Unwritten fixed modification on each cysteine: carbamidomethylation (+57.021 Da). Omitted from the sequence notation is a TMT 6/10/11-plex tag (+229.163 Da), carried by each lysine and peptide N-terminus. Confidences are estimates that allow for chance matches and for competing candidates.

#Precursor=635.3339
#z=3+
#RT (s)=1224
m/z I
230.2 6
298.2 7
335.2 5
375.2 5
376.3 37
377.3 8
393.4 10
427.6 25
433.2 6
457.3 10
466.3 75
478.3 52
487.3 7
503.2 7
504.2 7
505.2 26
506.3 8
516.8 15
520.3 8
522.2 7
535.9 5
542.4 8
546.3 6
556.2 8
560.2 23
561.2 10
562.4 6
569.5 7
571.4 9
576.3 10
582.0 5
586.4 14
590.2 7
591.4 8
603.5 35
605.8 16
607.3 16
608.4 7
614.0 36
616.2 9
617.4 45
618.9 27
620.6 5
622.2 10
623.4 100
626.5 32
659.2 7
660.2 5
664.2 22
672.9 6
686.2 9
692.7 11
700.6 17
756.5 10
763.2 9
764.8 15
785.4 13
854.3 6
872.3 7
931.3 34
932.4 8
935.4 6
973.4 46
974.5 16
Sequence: TPEEVSTPAEEEK 0.99
Modified residues: only the fixed ones; Chemical formula: C76[13C]8H136N16[15N]2O31; Theoretical neutral mass: 1902.9828 Da; Error: -1.5 ppm; Intensity explained: 44%; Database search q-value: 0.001; Source protein: Ankyrin-2 (ANK2, Q01484); Location: 3797-3809; Protein's organism: Homo sapiens; Order taken from the database: T1-E4
Matched peaks:
y1	376.3
y1 isotope	377.3
b5²⁺	393.4
y6-H2O²⁺	457.3
y6²⁺	466.3
b7-H2O²⁺	478.3
y2	505.2
y2 isotope	506.3
y7²⁺	516.8
b8²⁺	535.9
y8²⁺	560.2
b9²⁺	571.4
y3-H2O	616.2
b4	686.2
b11²⁺	700.6
y4	763.2
b12²⁺	764.8
b5	785.4
b6	872.3
y6	931.3
y6 isotope	932.4
b7	973.4
b7 isotope	974.5

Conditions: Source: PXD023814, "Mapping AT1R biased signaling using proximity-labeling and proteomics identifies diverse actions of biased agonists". Sample origin: Homo sapiens. Digestion enzyme: trypsin. How were the ions fragmented? By CID. MS2 resolution: low (0.5 m/z tolerance).